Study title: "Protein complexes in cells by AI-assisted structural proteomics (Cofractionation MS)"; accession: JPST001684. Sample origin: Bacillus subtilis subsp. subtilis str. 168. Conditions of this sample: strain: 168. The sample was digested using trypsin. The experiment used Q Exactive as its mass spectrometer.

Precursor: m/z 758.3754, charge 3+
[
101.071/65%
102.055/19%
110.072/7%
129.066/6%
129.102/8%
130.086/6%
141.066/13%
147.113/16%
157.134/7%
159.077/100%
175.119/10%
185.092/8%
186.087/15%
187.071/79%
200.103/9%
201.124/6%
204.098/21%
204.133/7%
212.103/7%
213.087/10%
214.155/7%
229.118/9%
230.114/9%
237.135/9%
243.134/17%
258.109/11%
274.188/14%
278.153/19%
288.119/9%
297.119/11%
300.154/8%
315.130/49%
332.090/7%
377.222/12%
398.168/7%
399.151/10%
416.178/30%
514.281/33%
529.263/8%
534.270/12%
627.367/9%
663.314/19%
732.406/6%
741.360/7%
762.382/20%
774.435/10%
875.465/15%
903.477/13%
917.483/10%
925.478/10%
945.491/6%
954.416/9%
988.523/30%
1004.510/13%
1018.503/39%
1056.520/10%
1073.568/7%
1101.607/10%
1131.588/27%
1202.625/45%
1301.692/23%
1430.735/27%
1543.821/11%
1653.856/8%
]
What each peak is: y1 +K (147.11), y2 +M (278.15), y3 +V (377.22), y4 +H (514.28), y5 +I (627.37), y6 +F (774.44), y7 +E (903.48), y8 +D (1018.50), y9 +L (1131.59), y10 +A (1202.63), y11 +V (1301.69), y12 +E (1430.74), y13 +I (1543.82), b2 +DA (187.07), b3 +Q (315.13), b4 +T (416.18), y1-H2O (129.10), y1-NH3 (130.09), y14-H2O (1653.86), b3-H2O (297.12), b4-H2O (398.17), b4-NH3 (399.15), b9-H2O (954.42), a2 (159.08), internal-AQ (200.10), internal-EV-CO (201.12), internal-QT-H2O (212.10), internal-EV (229.12), internal-QT (230.11), internal-HV (237.14), internal-IE (243.13), internal-EQ (258.11), internal-TGE (288.12), internal-EVA (300.15), imm. Q (101.07), imm. E (102.06), imm. H (110.07)
Best match: DAQTGEQIEVALDEFIHVMK
Probability: 99%
PTMs: none
Molecular formula: C99H157N25O34S
Calculated monoisotopic mass: 2272.1045 Da
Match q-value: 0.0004
Source protein: Histidine--tRNA ligase (hisS, O32039)
Neutral mass: 2272.104 Da
Order not fixed by the main ion series: D1-A2, G5-Q7